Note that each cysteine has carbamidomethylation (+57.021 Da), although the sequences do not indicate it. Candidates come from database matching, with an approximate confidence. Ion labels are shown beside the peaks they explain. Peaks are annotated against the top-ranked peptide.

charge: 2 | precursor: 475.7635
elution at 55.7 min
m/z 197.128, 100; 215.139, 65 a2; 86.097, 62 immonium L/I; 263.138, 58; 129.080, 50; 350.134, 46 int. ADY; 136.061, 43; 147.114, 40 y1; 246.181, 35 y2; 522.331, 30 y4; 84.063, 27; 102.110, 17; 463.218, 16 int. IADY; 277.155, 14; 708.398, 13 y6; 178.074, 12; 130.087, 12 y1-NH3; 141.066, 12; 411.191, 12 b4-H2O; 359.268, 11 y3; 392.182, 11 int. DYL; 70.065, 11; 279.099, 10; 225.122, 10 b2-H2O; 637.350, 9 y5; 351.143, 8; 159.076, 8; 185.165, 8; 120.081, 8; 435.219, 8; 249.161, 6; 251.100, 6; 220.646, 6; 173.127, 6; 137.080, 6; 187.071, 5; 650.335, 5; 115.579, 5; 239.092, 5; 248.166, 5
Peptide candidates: {"EIADYLVK": "very strong, 99%"}
Modified residues: none; Mass error: +0.4 ppm; Matched intensity: 45%; Bond coverage: 6 of 7; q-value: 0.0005; Organism: Streptococcus pneumoniae; Order taken from the database: E1-I2

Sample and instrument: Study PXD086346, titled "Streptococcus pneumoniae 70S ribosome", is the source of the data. Derived from Streptococcus pneumoniae TIGR4. Conditions of this sample: strain: TIGR4; material: purified 70S ribosome; extract: in-gel trypsin digest, three gel slices. Digestion of the proteins employed trypsin. MS/MS acquired on Q Exactive HF.